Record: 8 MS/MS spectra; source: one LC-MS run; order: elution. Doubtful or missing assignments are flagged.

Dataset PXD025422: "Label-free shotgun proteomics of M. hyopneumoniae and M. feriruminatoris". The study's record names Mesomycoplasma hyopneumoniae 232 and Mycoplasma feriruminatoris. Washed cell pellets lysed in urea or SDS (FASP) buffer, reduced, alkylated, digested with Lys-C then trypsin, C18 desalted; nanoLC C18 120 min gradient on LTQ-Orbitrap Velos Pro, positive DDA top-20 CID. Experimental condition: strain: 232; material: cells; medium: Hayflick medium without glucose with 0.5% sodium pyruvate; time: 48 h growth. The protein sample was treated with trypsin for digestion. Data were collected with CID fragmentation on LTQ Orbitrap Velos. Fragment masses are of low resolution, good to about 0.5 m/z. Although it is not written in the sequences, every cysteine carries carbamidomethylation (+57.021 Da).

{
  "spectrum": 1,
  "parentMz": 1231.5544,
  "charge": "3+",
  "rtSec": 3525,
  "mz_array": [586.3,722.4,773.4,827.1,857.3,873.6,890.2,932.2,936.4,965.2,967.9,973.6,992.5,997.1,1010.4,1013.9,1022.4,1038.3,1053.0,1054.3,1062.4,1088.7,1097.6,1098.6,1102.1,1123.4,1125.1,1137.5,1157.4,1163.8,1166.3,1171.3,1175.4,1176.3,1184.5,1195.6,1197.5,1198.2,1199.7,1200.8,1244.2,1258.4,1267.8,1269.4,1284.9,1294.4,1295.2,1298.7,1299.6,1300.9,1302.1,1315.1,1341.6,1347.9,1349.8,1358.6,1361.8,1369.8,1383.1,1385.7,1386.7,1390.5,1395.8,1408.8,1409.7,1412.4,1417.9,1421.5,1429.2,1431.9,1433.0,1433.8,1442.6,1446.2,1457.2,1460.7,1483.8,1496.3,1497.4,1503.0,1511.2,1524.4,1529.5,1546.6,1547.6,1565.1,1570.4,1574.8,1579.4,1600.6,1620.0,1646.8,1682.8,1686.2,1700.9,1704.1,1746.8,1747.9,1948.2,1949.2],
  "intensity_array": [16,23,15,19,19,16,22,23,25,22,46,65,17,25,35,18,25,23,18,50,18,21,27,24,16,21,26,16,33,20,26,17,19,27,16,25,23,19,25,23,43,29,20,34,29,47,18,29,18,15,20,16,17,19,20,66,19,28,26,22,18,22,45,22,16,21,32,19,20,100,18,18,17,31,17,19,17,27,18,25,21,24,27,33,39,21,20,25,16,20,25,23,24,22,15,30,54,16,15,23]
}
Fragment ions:
- 722.4: y7
- 1010.4: y11
- 1097.6: y12 +S
- 1184.5: y13 +S
- 1298.7: y15 +GG
- 1385.7: y16 +S
- 973.6: y24^2+
- 1038.3: y25^2+ +E
- 1102.1: y26^2+ +Q
- 1166.3: y27^2+ +Q
- 1294.4: y29^2+ +QQ
- 1358.6: y30^2+ +Q
- 1431.9: y31^2+ +F
- 1496.3: y32^2+ +E
- 1546.6: y33^2+ +T
- 1646.8: y35^2+ +SI
- 1704.1: y36^2+ +N
- 1361.8: b12
- 1746.8: b15 +QQE
- 1197.5: b24^2+
- 1341.6: b28^2+
- 1529.5: b33^2+
- 992.5: y11-18
- 1098.6: y12 isotope
- 1299.6: y15 isotope
- 1386.7: y16 isotope
- 1747.9: b15 isotope
Candidates, best first:
  ALTNSITEFQQQQQEGGSGGSGTSGGSSGGSSSGSTDQK via the M+1 peak	80%
  something else	20%
Neutral mass: 3691.641 Da (M+1 peak)

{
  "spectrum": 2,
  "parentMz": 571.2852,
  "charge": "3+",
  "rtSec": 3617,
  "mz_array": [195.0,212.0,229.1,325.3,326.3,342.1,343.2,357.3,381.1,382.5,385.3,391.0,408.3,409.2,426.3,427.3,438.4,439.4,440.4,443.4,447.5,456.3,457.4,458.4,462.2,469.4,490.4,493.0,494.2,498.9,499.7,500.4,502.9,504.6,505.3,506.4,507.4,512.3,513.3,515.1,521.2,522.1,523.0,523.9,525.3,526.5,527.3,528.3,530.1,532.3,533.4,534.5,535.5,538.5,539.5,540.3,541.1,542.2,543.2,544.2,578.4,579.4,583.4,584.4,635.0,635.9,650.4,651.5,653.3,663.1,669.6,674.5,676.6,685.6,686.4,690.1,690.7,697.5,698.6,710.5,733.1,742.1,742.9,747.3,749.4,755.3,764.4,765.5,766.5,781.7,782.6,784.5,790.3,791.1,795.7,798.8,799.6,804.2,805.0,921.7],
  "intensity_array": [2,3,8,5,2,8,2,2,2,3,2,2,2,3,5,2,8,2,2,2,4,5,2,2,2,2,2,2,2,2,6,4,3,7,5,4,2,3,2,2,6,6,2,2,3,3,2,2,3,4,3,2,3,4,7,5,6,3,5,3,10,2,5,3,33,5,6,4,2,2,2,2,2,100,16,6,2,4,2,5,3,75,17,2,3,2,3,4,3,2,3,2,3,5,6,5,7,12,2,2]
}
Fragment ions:
- 650.4: y5
- 764.4: y6 +N
- 578.4: y9^2+ +FDE
- 635.0: y10^2+ +L
- 685.6: y11^2+ +T
- 742.1: y12^2+ +I
- 229.1: b2 +NN
- 342.1: b3 +I
- 651.5: y5 isotope
Candidates, best first:
  NNITLFDENPDYKK via the M+1 peak	99%
Neutral mass: 1710.834 Da (M+1 peak)

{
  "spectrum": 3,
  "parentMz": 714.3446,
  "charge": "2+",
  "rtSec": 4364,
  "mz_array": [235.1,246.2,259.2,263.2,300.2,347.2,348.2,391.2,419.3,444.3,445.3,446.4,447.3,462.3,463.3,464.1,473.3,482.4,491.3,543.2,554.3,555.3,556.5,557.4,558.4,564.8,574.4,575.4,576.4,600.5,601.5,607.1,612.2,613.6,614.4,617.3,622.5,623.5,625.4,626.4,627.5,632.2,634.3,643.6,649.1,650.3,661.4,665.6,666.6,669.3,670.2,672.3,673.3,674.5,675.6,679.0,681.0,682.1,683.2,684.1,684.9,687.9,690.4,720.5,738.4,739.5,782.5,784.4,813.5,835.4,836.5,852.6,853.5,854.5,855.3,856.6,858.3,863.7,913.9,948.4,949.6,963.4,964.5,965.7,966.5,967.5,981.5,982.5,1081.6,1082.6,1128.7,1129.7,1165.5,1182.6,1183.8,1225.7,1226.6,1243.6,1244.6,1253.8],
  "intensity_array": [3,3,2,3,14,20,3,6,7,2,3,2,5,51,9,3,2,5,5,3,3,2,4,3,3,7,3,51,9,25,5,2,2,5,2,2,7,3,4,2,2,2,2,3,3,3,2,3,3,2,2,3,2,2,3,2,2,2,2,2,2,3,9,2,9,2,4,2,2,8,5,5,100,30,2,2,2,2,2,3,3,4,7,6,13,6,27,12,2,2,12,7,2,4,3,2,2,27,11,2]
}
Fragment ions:
- 246.2: y2 +AR
- 347.2: y3 +T
- 462.3: y4 +N(deam)
- 690.4: y6 +DL
- 853.5: y7 +Y
- 981.5: y8 +Q
- 491.3: y8^2+
- 1128.7: y9 +F
- 564.8: y9^2+
- 1243.6: y10 +D
- 300.2: b3 +AID
- 447.3: b4 +F
- 738.4: b6 +QY
- 966.5: b8 +DL
- 1081.6: b9 +N(deam)
- 1182.6: b10 +T
- 445.3: y4-17
- 672.3: y6-18
- 964.5: y8-17
- 1226.6: y10-17
- 720.5: b6-18
- 948.4: b8-18
- 419.3: a4
- 575.4: y5 or b5
- 463.3: y4 isotope
- 739.5: b6 isotope
- 854.5: y7 isotope
- 967.5: b8 isotope
- 982.5: y8 isotope
- 1082.6: b9 isotope
- 1129.7: y9 isotope
- 1183.8: b10 isotope
- 1244.6: y10 isotope
Candidates, best first:
  AIDFQYDLN(deam)TAR	90%
Neutral mass: 1426.675 Da

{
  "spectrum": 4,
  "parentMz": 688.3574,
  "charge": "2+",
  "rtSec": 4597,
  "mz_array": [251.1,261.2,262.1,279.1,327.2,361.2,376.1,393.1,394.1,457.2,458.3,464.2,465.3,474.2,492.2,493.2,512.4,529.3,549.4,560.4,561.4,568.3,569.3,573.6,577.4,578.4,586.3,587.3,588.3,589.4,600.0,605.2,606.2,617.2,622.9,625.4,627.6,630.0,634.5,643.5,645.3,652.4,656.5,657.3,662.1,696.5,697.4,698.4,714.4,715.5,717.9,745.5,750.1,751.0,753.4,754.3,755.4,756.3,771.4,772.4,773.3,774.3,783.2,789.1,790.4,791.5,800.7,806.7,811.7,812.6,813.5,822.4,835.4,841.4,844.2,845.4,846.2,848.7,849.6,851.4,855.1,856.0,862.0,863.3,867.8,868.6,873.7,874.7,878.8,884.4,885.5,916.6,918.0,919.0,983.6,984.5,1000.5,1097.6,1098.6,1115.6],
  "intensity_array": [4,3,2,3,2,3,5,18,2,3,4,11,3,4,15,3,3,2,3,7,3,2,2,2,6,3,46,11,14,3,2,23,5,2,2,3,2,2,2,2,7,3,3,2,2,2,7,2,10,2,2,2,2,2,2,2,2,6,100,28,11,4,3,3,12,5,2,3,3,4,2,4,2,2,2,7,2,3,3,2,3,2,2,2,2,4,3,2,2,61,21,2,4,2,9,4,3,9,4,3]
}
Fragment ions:
- 586.3: y6
- 714.4: y7 +Q
- 771.4: y8 +G
- 884.4: y9 +L
- 983.6: y10 +V
- 1097.6: y11 +N
- 279.1: b2 +MF
- 393.1: b3 +N
- 492.2: b4 +V
- 605.2: b5 +L
- 790.4: b7 +GQ
- 1000.5: b9 +PI
- 1115.6: b10 +D
- 568.3: y6-18
- 753.4: y8-18
- 474.2: b4-18
- 588.3: b5-17
- 645.3: b6-17
- 251.1: a2
- 464.2: a4
- 577.4: a5
- 394.1: b3 isotope
- 493.2: b4 isotope
- 589.4: b5-17 isotope
- 606.2: b5 isotope
- 715.5: y7 isotope
- 791.5: b7 isotope
- 885.5: y9 isotope
- 984.5: y10 isotope
- 1098.6: y11 isotope
Candidates, best first:
  MFNVLGQPIDGGK	99%
Neutral mass: 1374.700 Da

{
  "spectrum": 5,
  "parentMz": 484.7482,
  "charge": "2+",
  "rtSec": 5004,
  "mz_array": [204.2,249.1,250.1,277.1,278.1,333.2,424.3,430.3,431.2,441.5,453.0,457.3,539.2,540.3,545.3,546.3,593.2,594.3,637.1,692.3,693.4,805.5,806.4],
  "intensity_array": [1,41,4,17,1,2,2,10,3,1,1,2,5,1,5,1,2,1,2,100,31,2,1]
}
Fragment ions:
- 333.2: y2 +WK
- 430.3: y3 +P
- 545.3: y4 +D
- 692.3: y5 +F
- 805.5: y6 +I
- 277.1: b2 +YI
- 424.3: b3 +F
- 539.2: b4 +D
- 249.1: a2
- 431.2: y3 isotope
- 540.3: b4 isotope
- 546.3: y4 isotope
- 693.4: y5 isotope
- 806.4: y6 isotope
Candidates, best first:
  YIFDPWK	99%
Neutral mass: 967.482 Da

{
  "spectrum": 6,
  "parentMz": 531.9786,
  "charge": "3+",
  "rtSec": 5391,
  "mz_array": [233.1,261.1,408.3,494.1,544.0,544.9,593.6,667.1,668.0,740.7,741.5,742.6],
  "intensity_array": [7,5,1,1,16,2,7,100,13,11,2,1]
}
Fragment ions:
- 544.0: y9^2+
- 593.6: y10^2+ +V
- 667.1: y11^2+ +F
- 740.7: y12^2+ +F
- 261.1: b2 +LF
- 408.3: b3 +F
- 233.1: a2
Candidates, best first:
  LFFVPNYINPLKK via the M+1 peak	90%
Neutral mass: 1592.914 Da (M+1 peak)

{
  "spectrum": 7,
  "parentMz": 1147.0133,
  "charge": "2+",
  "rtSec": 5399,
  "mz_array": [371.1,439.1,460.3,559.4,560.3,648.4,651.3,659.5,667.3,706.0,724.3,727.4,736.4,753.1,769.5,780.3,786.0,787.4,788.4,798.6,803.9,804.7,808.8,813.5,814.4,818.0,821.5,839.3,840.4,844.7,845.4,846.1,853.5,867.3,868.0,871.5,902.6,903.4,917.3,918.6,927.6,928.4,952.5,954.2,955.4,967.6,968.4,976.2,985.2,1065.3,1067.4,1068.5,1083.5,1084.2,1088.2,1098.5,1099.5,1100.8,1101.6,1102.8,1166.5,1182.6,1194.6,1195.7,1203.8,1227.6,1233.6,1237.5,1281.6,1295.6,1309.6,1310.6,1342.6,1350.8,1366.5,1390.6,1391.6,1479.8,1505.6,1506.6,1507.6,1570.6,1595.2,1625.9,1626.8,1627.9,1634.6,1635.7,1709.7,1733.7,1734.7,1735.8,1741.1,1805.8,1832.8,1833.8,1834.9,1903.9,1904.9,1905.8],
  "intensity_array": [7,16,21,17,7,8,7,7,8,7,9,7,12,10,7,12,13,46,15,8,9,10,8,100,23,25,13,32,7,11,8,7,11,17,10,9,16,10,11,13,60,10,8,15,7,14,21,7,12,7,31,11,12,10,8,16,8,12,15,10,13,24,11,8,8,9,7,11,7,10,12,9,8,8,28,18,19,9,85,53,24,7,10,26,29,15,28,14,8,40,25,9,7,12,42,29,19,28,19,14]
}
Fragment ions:
- 460.3: y4
- 559.4: y5 +V
- 787.4: y7 +EV
- 902.6: y8 +D
- 1194.6: y10 +YE
- 1350.8: y11 +R
- 1625.9: y14 +GMS
- 813.5: y14^2+
- 927.6: y16^2+ +ID
- 985.2: y17^2+ +D
- 439.1: b3 +YCD
- 667.3: b5 +ID
- 724.3: b6 +G
- 1098.5: b9 +MSR
- 1390.6: b11 +YE
- 1505.6: b12 +D
- 1634.6: b13 +E
- 818.0: b13^2+
- 1733.7: b14 +V
- 1832.8: b15 +V
- 1903.9: b16 +A
- 769.5: y7-18
- 976.2: y17-18^2+
- 1233.6: a10
- 560.3: y5 isotope
- 788.4: y7 isotope
- 903.4: y8 isotope
- 1099.5: b9 isotope
- 1195.7: y10 isotope
- 1391.6: b11 isotope
- 1506.6: b12 isotope
- 1626.8: y14 isotope
- 1635.7: b13 isotope
- 1734.7: b14 isotope
- 1833.8: b15 isotope
- 1904.9: b16 isotope
Candidates, best first:
  YCDIDGMSRYEDEVVAELK via the M+1 peak	99%
Neutral mass: 2292.012 Da (M+1 peak)

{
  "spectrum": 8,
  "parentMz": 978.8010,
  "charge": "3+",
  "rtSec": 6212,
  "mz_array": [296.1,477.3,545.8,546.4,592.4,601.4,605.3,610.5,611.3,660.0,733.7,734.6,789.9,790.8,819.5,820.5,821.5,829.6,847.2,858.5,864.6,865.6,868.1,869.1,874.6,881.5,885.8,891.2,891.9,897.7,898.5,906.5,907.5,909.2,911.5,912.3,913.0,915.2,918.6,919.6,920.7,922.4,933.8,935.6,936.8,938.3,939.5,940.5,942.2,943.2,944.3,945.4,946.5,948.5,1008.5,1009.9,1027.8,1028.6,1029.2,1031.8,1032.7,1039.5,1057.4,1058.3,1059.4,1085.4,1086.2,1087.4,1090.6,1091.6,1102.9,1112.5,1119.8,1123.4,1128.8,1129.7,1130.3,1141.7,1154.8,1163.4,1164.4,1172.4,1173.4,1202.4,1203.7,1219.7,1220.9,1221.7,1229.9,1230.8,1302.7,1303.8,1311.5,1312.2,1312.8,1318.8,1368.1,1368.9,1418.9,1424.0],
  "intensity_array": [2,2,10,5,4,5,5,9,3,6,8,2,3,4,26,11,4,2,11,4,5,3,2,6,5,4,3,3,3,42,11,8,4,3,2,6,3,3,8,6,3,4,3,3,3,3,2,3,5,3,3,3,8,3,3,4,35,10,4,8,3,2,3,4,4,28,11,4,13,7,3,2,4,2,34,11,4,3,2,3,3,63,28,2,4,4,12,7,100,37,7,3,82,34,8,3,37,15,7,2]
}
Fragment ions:
- 605.3: y6
- 1090.6: y11
- 545.8: y11^2+
- 610.5: y12^2+ +E
- 789.9: y15^2+ +LFV
- 847.2: y16^2+ +N
- 897.7: y17^2+ +T
- 1027.8: y19^2+ +FI
- 1085.4: y20^2+ +D
- 1128.8: y21^2+ +S
- 1172.4: y22^2+ +S
- 1229.9: y23^2+ +N(deam)
- 1311.5: y24^2+ +Y
- 1368.1: y25^2+ +L
- 477.3: b4
- 592.4: b5 +N(deam)
- 881.5: b8 +SSD
- 1028.6: b9 +F
- 1220.9: y23-18^2+
- 906.5: y25-18^3+ or y25-17^3+
- 1091.6: y11 isotope
Candidates, best first:
  VTLYN(deam)SSDFITNLFVEPEGSDRGSGTK	95%
Neutral mass: 2933.381 Da